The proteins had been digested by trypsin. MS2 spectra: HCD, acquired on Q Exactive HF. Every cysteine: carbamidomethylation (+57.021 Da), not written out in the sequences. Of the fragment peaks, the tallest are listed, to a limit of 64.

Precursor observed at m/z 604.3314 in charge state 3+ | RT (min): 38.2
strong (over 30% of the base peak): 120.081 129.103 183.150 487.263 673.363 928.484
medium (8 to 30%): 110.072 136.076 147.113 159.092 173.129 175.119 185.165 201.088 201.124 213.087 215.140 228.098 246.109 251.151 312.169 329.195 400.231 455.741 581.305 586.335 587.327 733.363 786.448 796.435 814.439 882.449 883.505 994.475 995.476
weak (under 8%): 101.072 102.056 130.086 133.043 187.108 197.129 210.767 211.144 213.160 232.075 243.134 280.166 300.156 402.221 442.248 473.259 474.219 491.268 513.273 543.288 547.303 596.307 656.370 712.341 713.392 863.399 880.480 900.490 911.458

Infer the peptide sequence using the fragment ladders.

For precursor m/z 604.3314 and charge 3+: neutral mass 1809.972 Da.

With water plus a proton (19.018) as the starting point, the y ladder from the C-terminus reads:
y1 175.119: +156.101 = R
y3 329.195: +154.076 = possibly G + P (order not shown)
y4 400.231: +71.036 = A
y5 487.263: +87.032 = S
y6 586.335: +99.072 = V
y7 673.363: +87.028 = S
y8 786.448: +113.085 = L/I
y9 883.505: +97.057 = P
What remains between the final y ion and the whole peptide (MH+)? 927.47 = an open gap

b ladder, read from the N-terminal end, beginning with a proton (1.007):
b? 442.248: +441.241 = an open gap
b? 543.288: +101.040 = T
b? 656.370: +113.082 = L/I
b? 713.392: +57.022 = G
b? 814.439: +101.047 = T
b? 928.484: +114.045 = N

Putting the steps together: [441.241]TLGTNPLSVSA[154.076]R. This is not a full sequence. L is written for L/I.

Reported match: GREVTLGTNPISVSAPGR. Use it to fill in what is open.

441.241 Da is GREV, whose residues add up to 441.234.
154.076 Da is PG, whose residues add up to 154.074.
Calculated mass 1809.970 Da; observed 1809.972 Da.

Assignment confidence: high, 99%
What each peak is:
  175.119 y(1) +R
  329.195 y(3) +PG
  400.231 y(4) +A
  487.263 y(5) +S
  586.335 y(6) +V
  673.363 y(7) +S
  786.448 y(8) +I
  883.505 y(9) +P
  442.248 b(4)
  543.288 b(5) +T
  656.370 b(6) +L
  713.392 b(7) +G
  814.439 b(8) +T
  928.484 b(9) +N
  513.273 b(10)^2 +P
  312.169 y(3)-17
  796.435 b(8)-18
  911.458 b(9)-17
  455.741 b(9)-18^2
  900.490 a(9)
  173.129 int. VT-28
  183.150 int. PI-28
  187.108 int. SV
  197.129 int. TL-18
  201.124 int. VT
  211.144 int. PI
  215.140 int. TL
  102.056 imm. E